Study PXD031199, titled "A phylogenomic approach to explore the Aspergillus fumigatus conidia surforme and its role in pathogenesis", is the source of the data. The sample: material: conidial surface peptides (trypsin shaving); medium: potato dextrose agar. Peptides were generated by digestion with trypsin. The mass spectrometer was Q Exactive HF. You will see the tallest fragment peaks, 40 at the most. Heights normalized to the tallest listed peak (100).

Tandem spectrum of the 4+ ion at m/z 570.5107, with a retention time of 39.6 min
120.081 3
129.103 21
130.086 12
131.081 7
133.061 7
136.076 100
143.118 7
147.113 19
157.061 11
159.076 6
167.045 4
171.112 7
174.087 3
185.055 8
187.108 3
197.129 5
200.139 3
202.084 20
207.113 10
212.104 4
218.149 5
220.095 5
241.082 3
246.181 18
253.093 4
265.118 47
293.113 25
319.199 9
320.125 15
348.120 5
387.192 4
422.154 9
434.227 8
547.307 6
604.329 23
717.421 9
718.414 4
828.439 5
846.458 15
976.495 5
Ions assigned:
m/z 147.113: y1+
m/z 246.181: y2+
m/z 547.307: y5+
m/z 202.084: b2+
m/z 129.103: y1-H2O+
m/z 130.086: y1-NH3+
m/z 185.055: b2-NH3+
m/z 348.120: b3-NH3+
m/z 174.087: a2+
m/z 136.076: imm(Y)
Possible sequences: {"SNYASAVEDHYKDDHSVDVK": "60%"}
Precursor neutral mass: 2278.014 Da